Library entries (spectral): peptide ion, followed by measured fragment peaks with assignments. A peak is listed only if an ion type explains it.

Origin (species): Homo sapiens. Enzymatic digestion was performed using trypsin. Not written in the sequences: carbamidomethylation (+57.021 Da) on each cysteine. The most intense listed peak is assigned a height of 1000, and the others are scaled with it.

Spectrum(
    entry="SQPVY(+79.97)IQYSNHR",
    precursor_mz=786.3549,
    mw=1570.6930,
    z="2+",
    peak_list=[(412.220, 23, "b4"), (440.156, 24, "internal PVY(+79.97)"), (513.251, 53, "y4"), (553.244, 22, "internal PVY(+79.97)I"), (655.245, 29, "b5"), (670.295, 24, "y10-NH3^2"), (676.320, 53, "y5"), (681.303, 29, "internal PVY(+79.97)IQ"), (804.380, 55, "y6"), (917.462, 42, "y7"), (1160.488, 85, "y8"), (1259.567, 12, "y9"), (1339.575, 15, "y10-NH3"), (1356.611, 1000, "y10"), (1571.704, 647, "precursor")]
)
Match confidence: firm, 99%